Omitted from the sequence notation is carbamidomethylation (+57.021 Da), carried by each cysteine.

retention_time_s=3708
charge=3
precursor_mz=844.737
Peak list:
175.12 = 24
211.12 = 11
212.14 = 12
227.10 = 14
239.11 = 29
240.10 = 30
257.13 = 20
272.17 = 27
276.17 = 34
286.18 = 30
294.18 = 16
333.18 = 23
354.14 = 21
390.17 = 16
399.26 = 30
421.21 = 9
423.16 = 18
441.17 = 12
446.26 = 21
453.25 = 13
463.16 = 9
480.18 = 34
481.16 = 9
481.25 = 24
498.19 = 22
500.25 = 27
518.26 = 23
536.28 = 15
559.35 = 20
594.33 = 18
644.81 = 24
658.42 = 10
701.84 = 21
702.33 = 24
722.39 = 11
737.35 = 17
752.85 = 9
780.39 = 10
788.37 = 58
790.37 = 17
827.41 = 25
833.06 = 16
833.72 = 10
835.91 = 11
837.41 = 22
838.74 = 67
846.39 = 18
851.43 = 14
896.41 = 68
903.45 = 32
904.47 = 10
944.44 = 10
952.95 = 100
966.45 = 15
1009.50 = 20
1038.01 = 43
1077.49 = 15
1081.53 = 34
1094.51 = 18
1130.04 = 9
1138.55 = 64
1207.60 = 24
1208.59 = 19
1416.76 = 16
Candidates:
#1 QQNSGILTDATDRNDLSPNSETR, probability 99%
Calculated monoisotopic mass: 2531.1848 Da; Matched intensity: 52%; Neutral mass: 2531.189 Da; Specificity: one end was not made by the enzyme; Stretches of unproven order: T8-D9, R13-D15, S17-E21
Fragment matches:
y1	175.12
b2-H2O	239.11
b2-NH3	240.10
b2	257.13
y2	276.17
b3-NH3	354.14
b4-NH3	441.17
b5-NH3	498.19
y11++	644.81
y12++	702.33
y13++	752.85
y14++	788.37
y7	790.37
p-H2O+++	838.74
y16++	896.41
y8	903.45
y17-NH3++	944.44
y17++	952.95
y18++	1009.50
y19++	1038.01
y20++	1081.53
y21-NH3++	1130.04
y21++	1138.55

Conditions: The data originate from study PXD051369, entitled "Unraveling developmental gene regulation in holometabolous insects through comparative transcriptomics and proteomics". The origin of the sample is Bombyx mori. Conditions of this sample: material: whole animal; time: egg, freshly laid (white); stage: egg. Proteins were cut into peptides with trypsin. The instrument in this experiment was Orbitrap Exploris 480; ions were fragmented by HCD.